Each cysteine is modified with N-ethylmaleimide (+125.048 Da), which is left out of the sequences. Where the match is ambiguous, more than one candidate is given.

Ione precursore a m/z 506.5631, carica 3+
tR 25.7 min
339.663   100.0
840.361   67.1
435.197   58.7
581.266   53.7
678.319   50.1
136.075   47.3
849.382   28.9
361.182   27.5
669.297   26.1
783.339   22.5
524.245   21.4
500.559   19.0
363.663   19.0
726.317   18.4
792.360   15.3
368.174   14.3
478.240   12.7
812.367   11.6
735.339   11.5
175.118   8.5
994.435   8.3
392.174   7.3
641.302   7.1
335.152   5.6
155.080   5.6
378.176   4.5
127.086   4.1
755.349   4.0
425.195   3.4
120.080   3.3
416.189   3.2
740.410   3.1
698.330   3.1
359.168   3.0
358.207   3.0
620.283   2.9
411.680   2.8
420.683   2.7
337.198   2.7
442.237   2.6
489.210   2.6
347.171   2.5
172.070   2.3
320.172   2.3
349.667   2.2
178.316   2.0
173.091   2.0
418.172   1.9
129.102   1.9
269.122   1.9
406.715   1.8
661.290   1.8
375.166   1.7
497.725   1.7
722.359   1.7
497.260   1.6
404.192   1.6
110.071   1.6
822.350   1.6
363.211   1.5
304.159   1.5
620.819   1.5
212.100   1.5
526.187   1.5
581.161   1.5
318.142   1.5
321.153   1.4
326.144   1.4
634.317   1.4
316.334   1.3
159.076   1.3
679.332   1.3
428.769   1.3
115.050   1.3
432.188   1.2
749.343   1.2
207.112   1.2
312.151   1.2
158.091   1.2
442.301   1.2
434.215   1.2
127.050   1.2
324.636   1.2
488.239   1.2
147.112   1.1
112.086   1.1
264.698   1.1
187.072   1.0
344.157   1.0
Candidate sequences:
1) RYDAYGGGPGYGER: very high
Mods: none
Matched intensity: 90%
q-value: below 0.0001
Precursor neutral mass: 1516.667 Da
Labelled peaks: 112.086 = immonium R-NH3; 115.050 = int(GG); 127.086 = int(GP-CO); 136.075 = immonium Y; 155.080 = int(GP); 158.091 = y1-NH3; 159.076 = int(DA-CO); 172.070 = int(GGG); 175.118 = y1; 187.072 = int(DA); 212.100 = int(GGP); 269.122 = int(GGGP); 304.159 = y2; 318.142 = int(PGY); 320.172 = b2; 326.144 = b5-H2O^2; 335.152 = b5^2; 339.663 = y6^2; 344.157 = y3-NH3; 359.168 = y7-H2O^2; 361.182 = y3; 363.663 = b6^2; 368.174 = y7^2; 375.166 = int(GPGY); 392.174 = b7^2; 411.680 = b8-H2O^2; 416.189 = y9-H2O^2; 418.172 = b3-NH3; 420.683 = b8^2; 425.195 = y9^2; 435.197 = b3; 489.210 = b4-NH3; 497.725 = b10^2; 500.559 = p-H2O^3; 524.245 = y4; 581.266 = y5; 641.302 = a5; 661.290 = y6-NH3; 669.297 = b5; 678.319 = y6; 726.317 = b6; 735.339 = y7; 755.349 = a7; 783.339 = b7; 792.360 = y8; 812.367 = a8; 822.350 = b8-H2O; 840.361 = b8; 849.382 = y9; 994.435 = b10

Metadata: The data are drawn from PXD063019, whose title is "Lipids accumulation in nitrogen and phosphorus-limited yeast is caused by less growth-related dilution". Organisms in this study: Yarrowia lipolytica and Rhodotorula toruloides. The sample: strain: IFO0880; material: cells; method: label-free data-dependent acquisition, Orbitrap Fusion Lumos. Peptides were generated by digestion with trypsin. Peptides were fragmented with HCD.